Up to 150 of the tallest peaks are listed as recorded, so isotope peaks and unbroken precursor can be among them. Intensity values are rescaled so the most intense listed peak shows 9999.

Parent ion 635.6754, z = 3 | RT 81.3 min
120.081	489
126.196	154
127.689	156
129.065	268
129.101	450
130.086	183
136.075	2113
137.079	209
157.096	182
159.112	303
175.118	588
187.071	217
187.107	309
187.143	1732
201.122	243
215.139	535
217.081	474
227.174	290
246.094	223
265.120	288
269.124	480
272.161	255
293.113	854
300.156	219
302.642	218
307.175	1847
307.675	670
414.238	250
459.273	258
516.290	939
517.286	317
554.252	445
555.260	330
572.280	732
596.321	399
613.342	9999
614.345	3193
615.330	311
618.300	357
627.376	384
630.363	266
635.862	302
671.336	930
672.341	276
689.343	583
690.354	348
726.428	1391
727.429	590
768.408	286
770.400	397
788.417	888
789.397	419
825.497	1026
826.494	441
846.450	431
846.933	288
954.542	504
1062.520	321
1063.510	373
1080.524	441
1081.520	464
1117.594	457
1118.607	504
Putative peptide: VSVGSSTAVYEVLPGNIGR [0.99]
Modifications: none | Monoisotopic mass: 1904.0003 Da | Precursor mass error: +2.1 ppm | Species: Toxoplasma gondii | Neutral mass: 1904.004 Da | Order taken from the database: V1-S2, V3-A8, N16-G18
Labelled peaks: internal-VG-CO 129.101; immonium Y 136.075; immonium Y 13C 137.079; internal-VG 157.096; a2 159.112; y1 175.118; b2 187.107; internal-YE-CO 265.120; internal-PGN 269.124; internal-TAV 272.161; internal-YE 293.113; y6^2+ 307.175; y6^2+ 13C 307.675; y4 459.273; y5 516.290; y6-NH3 596.321; y6 613.342; y6 13C 614.345; b8-H2O 671.336; b8-H2O 13C 672.341; b8 689.343; y7 726.428; y7 13C 727.429; b9-H2O 770.400; b9 788.417; y8 825.497; y8 13C 826.494; y9 954.542; b11-H2O 1062.520; b11 1080.524; b11 13C 1081.520; y10 1117.594; y10 13C 1118.607

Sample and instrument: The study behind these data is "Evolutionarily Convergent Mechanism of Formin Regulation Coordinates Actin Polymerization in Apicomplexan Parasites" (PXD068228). Sample from Toxoplasma gondii ME49. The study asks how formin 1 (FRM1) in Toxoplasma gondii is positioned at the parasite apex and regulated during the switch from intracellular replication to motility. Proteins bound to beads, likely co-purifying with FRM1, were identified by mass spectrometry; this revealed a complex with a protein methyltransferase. Conditions of this sample: strain: ME49; extract: in-gel tryptic digest. The peptides come from proteins digested with trypsin. Instrument for these spectra: Orbitrap Eclipse.